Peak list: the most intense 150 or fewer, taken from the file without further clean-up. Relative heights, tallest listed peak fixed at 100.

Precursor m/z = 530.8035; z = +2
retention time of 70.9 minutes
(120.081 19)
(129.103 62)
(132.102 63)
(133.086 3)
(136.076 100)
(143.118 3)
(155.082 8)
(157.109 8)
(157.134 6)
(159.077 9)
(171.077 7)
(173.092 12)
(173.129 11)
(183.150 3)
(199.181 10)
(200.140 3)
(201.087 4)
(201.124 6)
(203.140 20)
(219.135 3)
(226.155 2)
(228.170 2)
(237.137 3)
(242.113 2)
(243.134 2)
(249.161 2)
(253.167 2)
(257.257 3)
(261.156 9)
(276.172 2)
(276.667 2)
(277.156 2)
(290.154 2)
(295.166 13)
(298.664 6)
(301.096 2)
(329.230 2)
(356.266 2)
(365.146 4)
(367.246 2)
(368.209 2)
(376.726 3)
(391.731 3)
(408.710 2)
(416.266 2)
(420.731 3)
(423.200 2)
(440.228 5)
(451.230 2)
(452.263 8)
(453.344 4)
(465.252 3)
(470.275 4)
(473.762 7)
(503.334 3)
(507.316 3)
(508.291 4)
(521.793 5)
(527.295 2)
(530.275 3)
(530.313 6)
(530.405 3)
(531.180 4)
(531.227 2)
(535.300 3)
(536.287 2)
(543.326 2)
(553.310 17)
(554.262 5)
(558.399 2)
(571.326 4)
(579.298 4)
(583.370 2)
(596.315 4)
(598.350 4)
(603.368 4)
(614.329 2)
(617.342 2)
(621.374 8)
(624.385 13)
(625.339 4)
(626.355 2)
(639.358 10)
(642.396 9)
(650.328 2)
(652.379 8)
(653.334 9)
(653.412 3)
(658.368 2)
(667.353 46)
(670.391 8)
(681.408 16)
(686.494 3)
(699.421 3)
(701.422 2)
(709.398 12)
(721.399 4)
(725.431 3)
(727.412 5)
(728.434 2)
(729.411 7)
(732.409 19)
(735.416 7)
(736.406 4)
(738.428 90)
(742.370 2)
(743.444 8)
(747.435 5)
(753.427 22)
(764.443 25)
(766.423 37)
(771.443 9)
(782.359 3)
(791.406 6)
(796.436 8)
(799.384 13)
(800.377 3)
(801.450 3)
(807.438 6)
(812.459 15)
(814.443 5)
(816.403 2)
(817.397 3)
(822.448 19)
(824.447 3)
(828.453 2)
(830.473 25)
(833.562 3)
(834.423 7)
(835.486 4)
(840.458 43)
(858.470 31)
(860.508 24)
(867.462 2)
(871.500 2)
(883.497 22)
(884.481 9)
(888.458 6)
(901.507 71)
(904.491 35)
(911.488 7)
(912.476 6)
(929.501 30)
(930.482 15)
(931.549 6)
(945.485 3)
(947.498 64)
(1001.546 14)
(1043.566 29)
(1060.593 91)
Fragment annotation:
m/z 132.102: y1 +L
m/z 203.140: y2 +A
m/z 747.435: y7
m/z 860.508: y8 +I
m/z 931.549: y9 +A
m/z 201.087: b2 +EA
m/z 470.275: b4 +IR
m/z 571.326: b5 +T
m/z 670.391: b6 +V
m/z 771.443: b7 +T
m/z 858.470: b8 +S
m/z 929.501: b9 +A
m/z 465.252: b9 2+
m/z 452.263: b4-H2O
m/z 553.310: b5-H2O
m/z 277.156: b5-H2O 2+
m/z 652.379: b6-H2O
m/z 753.427: b7-H2O
m/z 840.458: b8-H2O
m/z 420.731: b8-H2O 2+
m/z 911.488: b9-H2O
m/z 912.476: b9-NH3
m/z 173.092: a2
m/z 543.326: a5
m/z 642.396: a6
m/z 743.444: a7
m/z 830.473: a8
m/z 901.507: a9
m/z 521.793: prec-H2O 2+
ID: EAIRTVTSAL - 99%
Theoretical neutral mass: 1059.5924 Da
Precursor error: +0.0 ppm
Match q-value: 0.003
Source protein: EH domain-containing protein 2 (EHD2, Q9NZN4)
Position in protein: 16-25
Protein's organism: Homo sapiens
Order not shown by the fragments: none

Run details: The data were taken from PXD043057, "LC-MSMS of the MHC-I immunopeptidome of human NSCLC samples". The sample derives from Homo sapiens. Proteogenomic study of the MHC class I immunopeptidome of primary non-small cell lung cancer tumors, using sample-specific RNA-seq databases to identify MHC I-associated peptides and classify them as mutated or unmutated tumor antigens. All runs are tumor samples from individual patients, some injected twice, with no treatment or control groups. Conditions of this sample: material: lung tumor tissue; clinical group: non-small cell lung carcinoma; extract: MHC class I immunoprecipitation (W6/32), eluted peptides. The peptides were analyzed without enzymatic digestion. Spectra were acquired on orbitrap.